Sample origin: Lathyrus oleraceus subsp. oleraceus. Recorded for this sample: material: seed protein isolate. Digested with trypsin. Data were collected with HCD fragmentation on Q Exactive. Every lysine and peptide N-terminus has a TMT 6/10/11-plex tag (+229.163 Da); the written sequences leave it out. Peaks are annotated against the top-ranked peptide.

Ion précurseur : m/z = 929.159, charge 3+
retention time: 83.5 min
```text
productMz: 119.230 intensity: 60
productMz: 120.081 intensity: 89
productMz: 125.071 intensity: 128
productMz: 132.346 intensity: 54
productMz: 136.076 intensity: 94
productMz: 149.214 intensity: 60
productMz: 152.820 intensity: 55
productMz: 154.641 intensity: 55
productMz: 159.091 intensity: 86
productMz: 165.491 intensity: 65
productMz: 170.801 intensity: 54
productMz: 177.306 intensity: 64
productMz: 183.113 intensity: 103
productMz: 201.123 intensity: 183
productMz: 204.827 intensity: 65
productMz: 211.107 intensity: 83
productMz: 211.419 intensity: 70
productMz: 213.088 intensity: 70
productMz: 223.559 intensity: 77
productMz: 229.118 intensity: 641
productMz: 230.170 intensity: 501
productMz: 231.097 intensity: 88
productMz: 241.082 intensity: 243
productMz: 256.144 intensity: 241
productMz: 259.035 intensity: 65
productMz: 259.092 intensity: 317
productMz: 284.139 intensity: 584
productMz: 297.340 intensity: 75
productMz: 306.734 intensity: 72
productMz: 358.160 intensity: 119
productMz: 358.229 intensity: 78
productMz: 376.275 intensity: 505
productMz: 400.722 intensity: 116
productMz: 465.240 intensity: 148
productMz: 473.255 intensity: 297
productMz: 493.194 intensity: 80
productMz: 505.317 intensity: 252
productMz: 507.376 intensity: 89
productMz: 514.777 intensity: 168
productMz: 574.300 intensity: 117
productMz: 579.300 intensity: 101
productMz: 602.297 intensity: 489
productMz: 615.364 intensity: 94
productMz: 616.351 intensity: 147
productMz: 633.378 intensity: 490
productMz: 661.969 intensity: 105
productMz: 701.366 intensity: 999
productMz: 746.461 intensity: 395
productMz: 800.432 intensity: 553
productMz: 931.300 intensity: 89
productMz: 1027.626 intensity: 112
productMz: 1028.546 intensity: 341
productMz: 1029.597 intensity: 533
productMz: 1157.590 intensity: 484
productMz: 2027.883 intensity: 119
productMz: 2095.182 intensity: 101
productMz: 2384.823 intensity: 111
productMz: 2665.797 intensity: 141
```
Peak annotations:
- y(1) +K, 376.28
- y(2) +E, 505.32
- y(3) +Q, 633.38
- y(4) +I, 746.46
- y(6) +PW, 1029.60
- b(1) +Q, 358.23
- b(2) +D, 473.26
- b(3) +E, 602.30
- b(4) +V, 701.37
- b(5) +V, 800.43
- b(7) +EV, 1028.55
- b(8) +E, 1157.59
- y(3)-H2O, 615.36
- y(3)-NH3, 616.35
- a(3), 574.30
- int(EV-CO), 201.12
- int(EV-H2O), 211.11
- int(EV), 229.12
- int(EE-CO), 231.10
- int(EE-H2O), 241.08
- int(PW-CO), 256.14
- int(EE), 259.09
- int(PW), 284.14
- int(EVE), 358.16
- imm(W), 159.09
- intact tag, 230.17
Interpretation: QDEVVEVEVEEELPWIQEK, probability 99%
Monoisotopic mass: 2784.4475 Da
Share of listed intensity explained: 76%
Backbone bonds with an ion: 12 of 18
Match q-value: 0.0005
Order taken from the database: E6-V7, V9-L13, P14-W15